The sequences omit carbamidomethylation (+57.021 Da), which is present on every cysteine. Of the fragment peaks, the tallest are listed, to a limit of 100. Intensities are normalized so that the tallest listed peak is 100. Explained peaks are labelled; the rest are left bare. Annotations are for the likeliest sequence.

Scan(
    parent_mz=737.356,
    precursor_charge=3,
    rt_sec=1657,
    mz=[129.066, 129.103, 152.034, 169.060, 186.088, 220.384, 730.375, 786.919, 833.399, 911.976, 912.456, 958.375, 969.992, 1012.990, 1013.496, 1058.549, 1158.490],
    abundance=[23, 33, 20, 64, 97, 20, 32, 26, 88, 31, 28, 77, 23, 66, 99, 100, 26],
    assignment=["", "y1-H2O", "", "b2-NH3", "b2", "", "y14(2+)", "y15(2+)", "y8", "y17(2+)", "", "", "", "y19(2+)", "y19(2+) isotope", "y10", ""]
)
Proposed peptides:
1) GQSDSYIGSEKPKPGTSTQDK, probability 0.90
Intensity explained: 75%; Protein match: Protein KAKU4 (A0A3Q7HHA9); Organism: Solanum lycopersicum; Observed mass: 2209.046 Da; Residues the ladder does not order: G1-Q2, S3-D4, S5-Y6, G8-K11, P12-K13, P14-K21

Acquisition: Species of origin: Solanum lycopersicum. Digestion enzyme: trypsin. MS/MS acquired on Q Exactive.